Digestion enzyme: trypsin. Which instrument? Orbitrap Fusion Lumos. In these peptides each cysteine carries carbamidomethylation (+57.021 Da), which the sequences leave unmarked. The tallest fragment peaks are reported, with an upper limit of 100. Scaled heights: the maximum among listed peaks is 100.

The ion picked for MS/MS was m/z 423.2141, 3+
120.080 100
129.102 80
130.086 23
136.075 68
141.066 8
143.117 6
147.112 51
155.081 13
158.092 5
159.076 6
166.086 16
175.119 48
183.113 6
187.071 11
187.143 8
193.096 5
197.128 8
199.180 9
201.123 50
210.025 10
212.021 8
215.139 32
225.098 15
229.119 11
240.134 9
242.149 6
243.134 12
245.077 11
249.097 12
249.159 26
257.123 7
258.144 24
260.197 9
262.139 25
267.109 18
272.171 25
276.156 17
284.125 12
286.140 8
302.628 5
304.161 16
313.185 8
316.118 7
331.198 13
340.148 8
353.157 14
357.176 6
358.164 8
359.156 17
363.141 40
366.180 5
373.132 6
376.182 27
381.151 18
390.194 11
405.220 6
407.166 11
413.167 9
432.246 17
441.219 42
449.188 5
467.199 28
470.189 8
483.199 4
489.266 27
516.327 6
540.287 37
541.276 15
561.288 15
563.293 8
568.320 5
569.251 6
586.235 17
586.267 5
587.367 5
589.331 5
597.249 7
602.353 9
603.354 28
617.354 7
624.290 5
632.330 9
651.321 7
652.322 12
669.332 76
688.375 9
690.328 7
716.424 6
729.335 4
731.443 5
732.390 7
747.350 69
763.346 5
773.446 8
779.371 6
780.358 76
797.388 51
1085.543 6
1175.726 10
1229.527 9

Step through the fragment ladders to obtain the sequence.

The neutral mass calculated from the precursor m/z 423.2141 and charge 3+ is 1266.620 Da.

Reading the y ions from the C-terminus, with water plus a proton (19.018) as the start:
y1 175.119: +156.101 = R
y2 304.161: +129.042 = E
y3 441.219: +137.058 = H
y4 540.287: +99.068 = V
y5 669.332: +129.045 = E
y6 797.388: +128.056 = Q
Taking the last y ion from MH+ leaves 470.24 = an open gap

Stepping through the b ions from the N-terminus, beginning from a proton (1.007):
b2 243.134: +242.127 = perhaps E + L/I, or K + N (order unknown)
b3 358.164: +115.030 = D

Across the two ladders, b 358.164 to the complement of y 797.388: 113.08 = L/I

Putting the steps together: (242.127 Da)DLQEVHER. This is not a full sequence. Leu and Ile weigh the same, so both are written L.

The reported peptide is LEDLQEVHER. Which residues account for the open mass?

242.127 = LE (calculated 242.127)
Whole peptide: calculated 1266.620 Da, measured 1266.620.

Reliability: confident, 99%
Annotated peaks:
158.092  y1-NH3
175.119  y1
215.139  a2
243.134  b2
304.161  y2
340.148  b3-H2O
357.176  int. DLQ
358.164  b3
390.194  y6-H2O^2+
441.219  y3
540.287  y4
651.321  y5-H2O
669.332  y5
779.371  y6-H2O
780.358  y6-NH3
797.388  y6
Probably mixed in: HSAGNFYINDK/3 at m/z 422.53, with y1 147.112, b2 225.098, y2 262.139, b4 353.157, y3 376.182, b5 467.199, y4 489.266